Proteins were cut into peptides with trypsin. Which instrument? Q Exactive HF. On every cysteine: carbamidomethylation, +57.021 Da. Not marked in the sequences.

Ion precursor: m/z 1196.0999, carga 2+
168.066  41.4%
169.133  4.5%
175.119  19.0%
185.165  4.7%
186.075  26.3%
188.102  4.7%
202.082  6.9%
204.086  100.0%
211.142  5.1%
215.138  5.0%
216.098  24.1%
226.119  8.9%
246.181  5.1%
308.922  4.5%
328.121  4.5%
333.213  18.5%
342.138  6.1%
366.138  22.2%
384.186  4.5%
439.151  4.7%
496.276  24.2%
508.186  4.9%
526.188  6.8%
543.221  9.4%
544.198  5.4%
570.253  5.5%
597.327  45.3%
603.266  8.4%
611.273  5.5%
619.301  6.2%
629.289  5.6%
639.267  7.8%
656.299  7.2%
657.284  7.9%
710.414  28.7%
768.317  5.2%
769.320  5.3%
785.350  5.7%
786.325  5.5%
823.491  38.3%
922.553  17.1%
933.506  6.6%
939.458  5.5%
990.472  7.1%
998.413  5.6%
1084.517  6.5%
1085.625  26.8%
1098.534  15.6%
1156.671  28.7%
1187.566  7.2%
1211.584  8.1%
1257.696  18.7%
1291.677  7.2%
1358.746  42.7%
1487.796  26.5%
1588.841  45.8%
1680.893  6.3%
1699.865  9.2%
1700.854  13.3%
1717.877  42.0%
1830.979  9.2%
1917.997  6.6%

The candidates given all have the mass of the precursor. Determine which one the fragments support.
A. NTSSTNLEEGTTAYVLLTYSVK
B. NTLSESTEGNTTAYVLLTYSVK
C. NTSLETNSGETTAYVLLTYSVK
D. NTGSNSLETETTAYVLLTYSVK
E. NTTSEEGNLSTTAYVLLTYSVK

D
Matched ions (b and y): 12 for A, 12 for B, 13 for C, 17 for D and 12 for E.

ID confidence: near certain, 99%
Labelled peaks: y2 (246.18) | y3 (333.21) | y4 (496.28) | y5 (597.33) | y6 (710.41) | y7 (823.49) | y8 (922.55) | y9 (1085.63) | y10 (1156.67) | y11 (1257.70) | y12 (1358.75) | y13 (1487.80) | y14 (1588.84) | y15 (1717.88) | y16 (1830.98) | y17 (1918.00) | b2 (216.10) | y15-H2O (1699.87) | y15-NH3 (1700.85) | b4-H2O (342.14) | b6-H2O (543.22) | b6-NH3 (544.20) | b7-H2O (656.30) | b7-NH3 (657.28) | b8-H2O (785.35) | b8-NH3 (786.33) | a2 (188.10) | precursor-NH3²⁺ (1187.57) | int(SN) (202.08) | int(LT) (215.14)